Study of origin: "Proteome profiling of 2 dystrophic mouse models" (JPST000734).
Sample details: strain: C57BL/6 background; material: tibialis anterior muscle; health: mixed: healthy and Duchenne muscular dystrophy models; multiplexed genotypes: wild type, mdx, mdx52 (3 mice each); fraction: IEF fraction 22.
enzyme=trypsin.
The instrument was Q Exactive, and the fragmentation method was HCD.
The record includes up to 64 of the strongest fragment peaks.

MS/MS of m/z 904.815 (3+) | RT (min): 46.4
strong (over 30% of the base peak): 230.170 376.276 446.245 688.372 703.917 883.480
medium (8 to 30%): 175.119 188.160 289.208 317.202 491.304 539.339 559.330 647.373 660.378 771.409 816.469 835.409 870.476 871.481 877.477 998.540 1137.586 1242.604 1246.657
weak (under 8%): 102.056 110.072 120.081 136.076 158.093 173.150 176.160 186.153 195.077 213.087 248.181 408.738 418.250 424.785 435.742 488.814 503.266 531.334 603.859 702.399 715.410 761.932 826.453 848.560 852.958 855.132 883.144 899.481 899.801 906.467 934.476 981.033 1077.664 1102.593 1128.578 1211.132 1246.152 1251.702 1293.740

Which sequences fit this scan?
1. [TMT6plex]-SELEM[Oxidation]VQEDLSETQK[TMT6plex]DK[TMT6plex]: 0.99

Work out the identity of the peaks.
m/z 376.276: y1
m/z 491.304: y2
m/z 848.560: y3
m/z 424.785: y3++
m/z 488.814: y4++
m/z 1077.664: y5
m/z 539.339: y5++
m/z 603.859: y6++
m/z 1293.740: y7
m/z 647.373: y7++
m/z 703.917: y8++
m/z 317.202: b1
m/z 446.245: b2
m/z 559.330: b3
m/z 688.372: b4
m/z 835.409: b5
m/z 934.476: b6
m/z 771.409: b5-CH4SO
m/z 870.476: b6-CH4SO
m/z 998.540: b7-CH4SO
m/z 1242.604: b9-CH4SO
m/z 289.208: a1
m/z 418.250: a2
m/z 531.334: a3
m/z 660.378: a4
m/z 883.480: parent-CH4SO+++
m/z 702.399: internal-TQK[TMT6plex]D
m/z 102.056: immonium E
m/z 230.170: cleaved tag

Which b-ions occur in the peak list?
b1, b2, b3, b4, b5 and b6.

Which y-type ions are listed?
y1, y2, y3, y4, y5, y6, y7 and y8.